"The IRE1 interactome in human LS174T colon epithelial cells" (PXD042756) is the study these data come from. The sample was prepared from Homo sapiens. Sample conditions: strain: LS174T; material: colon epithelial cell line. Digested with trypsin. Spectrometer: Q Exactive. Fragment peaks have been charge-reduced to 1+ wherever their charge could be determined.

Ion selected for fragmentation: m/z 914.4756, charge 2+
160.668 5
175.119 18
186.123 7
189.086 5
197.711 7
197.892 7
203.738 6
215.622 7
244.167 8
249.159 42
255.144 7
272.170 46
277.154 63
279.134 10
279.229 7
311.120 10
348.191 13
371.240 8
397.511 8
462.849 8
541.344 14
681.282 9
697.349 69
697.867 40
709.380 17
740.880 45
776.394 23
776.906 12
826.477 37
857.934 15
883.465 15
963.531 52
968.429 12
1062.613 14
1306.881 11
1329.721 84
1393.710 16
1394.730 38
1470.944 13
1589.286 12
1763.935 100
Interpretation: LYASPSM(ox)VHEGVAVVPR (confidence 0.99)
Molecular formula: C81H130N22O24S | Precursor mass error: +1.0 ppm | Explained intensity: 53% | Organism: Homo sapiens | Observed mass: 1826.937 Da | Stretches of unproven order: P5-M7, E10-V12, A13-V14
Assignments: y1 (175.119), y2 (272.170), y3 (371.240), y5 (541.344), y8 (826.477), y9 (963.531), y10 (1062.613), y13 (1393.710), y14 2+ (740.880), y15 2+ (776.394), y16 2+ (857.934), b2 (277.154), b3 (348.191), y2-NH3 (255.144), y13-CH4SO (1329.721), a2 (249.159)